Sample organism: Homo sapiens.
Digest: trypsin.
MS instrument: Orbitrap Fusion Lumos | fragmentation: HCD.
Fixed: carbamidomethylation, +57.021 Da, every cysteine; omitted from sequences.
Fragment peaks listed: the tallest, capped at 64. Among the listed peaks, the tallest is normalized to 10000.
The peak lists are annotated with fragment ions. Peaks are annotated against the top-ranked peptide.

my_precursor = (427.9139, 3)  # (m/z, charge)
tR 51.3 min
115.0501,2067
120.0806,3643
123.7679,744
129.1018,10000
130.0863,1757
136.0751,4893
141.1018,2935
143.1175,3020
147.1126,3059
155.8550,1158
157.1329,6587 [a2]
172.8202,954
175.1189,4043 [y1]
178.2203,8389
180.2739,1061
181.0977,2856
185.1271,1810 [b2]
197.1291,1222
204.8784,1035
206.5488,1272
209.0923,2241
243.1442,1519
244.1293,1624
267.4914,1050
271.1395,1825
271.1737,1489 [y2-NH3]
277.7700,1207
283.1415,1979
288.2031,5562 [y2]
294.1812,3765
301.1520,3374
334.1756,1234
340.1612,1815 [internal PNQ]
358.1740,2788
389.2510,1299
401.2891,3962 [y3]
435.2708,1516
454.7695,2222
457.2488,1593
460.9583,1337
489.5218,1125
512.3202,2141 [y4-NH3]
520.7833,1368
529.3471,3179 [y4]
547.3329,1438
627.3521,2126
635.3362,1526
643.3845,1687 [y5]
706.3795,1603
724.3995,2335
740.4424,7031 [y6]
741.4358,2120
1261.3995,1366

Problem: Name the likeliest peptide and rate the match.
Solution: ALK[+114.0429]DPNQLIR
Assignment confidence: confident, 99%

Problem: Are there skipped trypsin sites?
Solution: None present.